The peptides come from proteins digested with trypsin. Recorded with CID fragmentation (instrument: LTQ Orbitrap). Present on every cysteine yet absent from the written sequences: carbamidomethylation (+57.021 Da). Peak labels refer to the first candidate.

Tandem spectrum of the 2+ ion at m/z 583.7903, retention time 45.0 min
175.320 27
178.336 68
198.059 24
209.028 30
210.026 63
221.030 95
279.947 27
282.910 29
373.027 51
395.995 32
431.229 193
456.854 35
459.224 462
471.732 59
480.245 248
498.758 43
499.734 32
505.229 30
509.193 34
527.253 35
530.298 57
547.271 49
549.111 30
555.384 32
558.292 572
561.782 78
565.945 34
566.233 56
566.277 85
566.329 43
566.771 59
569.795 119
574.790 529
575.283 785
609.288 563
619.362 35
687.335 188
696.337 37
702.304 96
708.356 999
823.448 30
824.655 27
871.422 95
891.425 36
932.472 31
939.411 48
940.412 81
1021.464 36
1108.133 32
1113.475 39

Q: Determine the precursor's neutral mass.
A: 1165.566 Da = 2 × (m/z − 1.00728).

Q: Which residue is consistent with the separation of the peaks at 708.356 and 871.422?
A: A gap of 163.066 fits tyrosine (Y), residue mass 163.063.

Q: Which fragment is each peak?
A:
y4	480.245
y5 +E	609.288
y6 +V	708.356
y7 +Y	871.422
y8^2+ +A	471.732
b4	459.224
b5 +V	558.292
b6 +E	687.335
b8 +GF	891.425
a4	431.229
a5	530.298
p-18^2+	574.790

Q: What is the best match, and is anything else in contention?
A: (pyro)-QLAYVEGFEK (prob. 99%)